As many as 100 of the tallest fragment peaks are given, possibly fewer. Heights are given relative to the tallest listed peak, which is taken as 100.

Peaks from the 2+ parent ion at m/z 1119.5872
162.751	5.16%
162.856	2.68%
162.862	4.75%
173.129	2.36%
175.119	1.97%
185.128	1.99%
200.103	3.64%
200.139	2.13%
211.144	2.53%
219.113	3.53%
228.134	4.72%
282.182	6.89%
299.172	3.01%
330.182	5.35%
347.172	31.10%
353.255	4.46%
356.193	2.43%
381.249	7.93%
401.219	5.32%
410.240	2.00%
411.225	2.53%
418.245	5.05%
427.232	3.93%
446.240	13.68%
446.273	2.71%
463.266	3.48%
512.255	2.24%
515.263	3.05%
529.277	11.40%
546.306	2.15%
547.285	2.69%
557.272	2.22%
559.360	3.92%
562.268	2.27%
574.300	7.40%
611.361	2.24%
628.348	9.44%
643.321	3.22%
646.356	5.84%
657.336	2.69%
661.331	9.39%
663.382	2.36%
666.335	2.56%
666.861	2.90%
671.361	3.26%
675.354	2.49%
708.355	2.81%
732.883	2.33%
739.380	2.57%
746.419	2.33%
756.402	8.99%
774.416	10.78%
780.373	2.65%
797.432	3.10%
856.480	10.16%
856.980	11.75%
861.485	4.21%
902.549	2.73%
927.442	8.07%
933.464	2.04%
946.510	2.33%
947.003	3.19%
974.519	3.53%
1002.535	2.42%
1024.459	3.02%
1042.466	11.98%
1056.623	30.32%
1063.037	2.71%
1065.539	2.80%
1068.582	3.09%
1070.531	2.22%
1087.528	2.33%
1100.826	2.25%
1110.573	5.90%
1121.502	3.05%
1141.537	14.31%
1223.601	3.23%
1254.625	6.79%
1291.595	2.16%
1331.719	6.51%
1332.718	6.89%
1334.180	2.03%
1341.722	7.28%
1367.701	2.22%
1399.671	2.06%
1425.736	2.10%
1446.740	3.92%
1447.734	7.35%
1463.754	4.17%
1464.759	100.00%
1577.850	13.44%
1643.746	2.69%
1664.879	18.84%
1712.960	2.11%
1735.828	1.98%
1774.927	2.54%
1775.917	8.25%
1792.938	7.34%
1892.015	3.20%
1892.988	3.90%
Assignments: y5+ 529.277; y6+ +H 666.335; y7+ +N 780.373; y8+ +F 927.442; y9+ +D 1042.466; y10+ +V 1141.537; y11+ +I 1254.625; y12+ +L 1367.701; y13+ +P 1464.759; y13++ 732.883; y14+ +L 1577.850; y15+ +S 1664.879; y16+ +Q 1792.938; y17+ +V 1892.015; y17++ 946.510; b2+ +FA 219.113; b3+ +Q 347.172; b4+ +V 446.240; b5+ +Q 574.300; b6+ +S 661.331; b7+ +L 774.416; y9-H2O+ 1024.459; y10-H2O++ 562.268; y12-H2O++ 675.354; y13-H2O+ 1446.740; y13-NH3+ 1447.734; y16-H2O+ 1774.927; y16-NH3+ 1775.917; b5-NH3+ 557.272; b6-H2O+ 643.321; b7-H2O+ 756.402; a4+ 418.245; a5+ 546.306; a7+ 746.419; prec-H2O++ 1110.573; internal AQ 200.103; internal QV-CO 200.139; internal LP 211.144; internal QV 228.134; internal AQV 299.172; internal QVQ 356.193; internal AQVQ 427.232
Putative peptide: FAQVQSLPLIVDFNHESASK(+8) (99%)
Formula: C95[13C]6H156N24[15N]2O31 | Bond coverage: 14 of 19 | Protein's organism: Drosophila melanogaster

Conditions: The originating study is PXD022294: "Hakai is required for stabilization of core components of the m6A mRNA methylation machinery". Source organism: Drosophila melanogaster. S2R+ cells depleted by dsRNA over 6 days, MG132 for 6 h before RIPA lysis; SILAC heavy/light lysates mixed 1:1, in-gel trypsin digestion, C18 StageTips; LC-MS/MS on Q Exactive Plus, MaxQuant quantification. Sample conditions: strain: S2R+; material: cells; silac mix: Hakai knockdown (heavy) vs lacZ control knockdown (light), forward. Protein cleavage by trypsin. The peptide ions were fragmented by HCD; the mass spectrometer was Q Exactive Plus.